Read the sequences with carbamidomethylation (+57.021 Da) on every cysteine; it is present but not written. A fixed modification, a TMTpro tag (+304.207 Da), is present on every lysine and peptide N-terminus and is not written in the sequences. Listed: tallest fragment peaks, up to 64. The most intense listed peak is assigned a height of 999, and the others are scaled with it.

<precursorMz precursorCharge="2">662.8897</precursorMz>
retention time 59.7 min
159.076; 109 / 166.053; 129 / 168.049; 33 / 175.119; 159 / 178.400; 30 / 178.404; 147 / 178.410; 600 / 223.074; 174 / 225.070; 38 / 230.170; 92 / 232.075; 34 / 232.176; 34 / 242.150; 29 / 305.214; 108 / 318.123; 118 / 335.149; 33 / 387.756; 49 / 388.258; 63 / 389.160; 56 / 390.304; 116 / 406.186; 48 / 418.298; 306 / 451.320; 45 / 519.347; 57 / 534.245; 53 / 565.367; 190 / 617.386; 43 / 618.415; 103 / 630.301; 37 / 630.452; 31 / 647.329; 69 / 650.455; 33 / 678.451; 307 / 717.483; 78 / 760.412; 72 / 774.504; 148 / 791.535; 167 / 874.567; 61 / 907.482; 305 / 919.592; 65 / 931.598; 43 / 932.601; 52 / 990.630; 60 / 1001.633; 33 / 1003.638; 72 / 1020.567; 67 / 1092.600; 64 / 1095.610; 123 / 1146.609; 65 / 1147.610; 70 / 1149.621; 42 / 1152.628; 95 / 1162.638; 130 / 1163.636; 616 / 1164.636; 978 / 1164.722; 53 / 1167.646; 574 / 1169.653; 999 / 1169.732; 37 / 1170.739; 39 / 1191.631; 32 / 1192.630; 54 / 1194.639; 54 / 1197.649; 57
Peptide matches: {"IFIIQACR": "80%", "LFIIQACR": "15%"}
Neutral mass: 1323.765 Da
Ion assignments (top candidate): 678.45 -> b(3), 418.30 -> b(1), 907.48 -> y(7), 565.37 -> b(2), 791.54 -> b(4), 175.12 -> y(1), 318.12 -> y(2)-NH3, 390.30 -> a(1), 305.21 -> intact tag, 760.41 -> y(6), 647.33 -> y(5), 919.59 -> b(5), 990.63 -> b(6), 389.16 -> y(3)-NH3, 534.25 -> y(4), 406.19 -> y(3), 630.30 -> y(5)-NH3, 335.15 -> y(2), 650.46 -> a(3)

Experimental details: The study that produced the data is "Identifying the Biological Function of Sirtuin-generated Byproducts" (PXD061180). Taxon: Homo sapiens. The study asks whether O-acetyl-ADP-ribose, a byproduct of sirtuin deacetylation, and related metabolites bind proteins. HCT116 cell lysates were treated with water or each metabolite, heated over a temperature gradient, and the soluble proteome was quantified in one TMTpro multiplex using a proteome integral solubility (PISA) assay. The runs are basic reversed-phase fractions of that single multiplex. Experimental condition: strain: HCT116; material: cell lysate; extract: soluble fraction after 48-58 °C heat gradient; multiplexed treatments: water control, O-acetyl-ADP-ribose, ADP-ribose, nicotinamide, NAD, AMP (1 mM each). Digestion: trypsin. The fragmentation method was HCD, and the measurements were made on Orbitrap Fusion Lumos.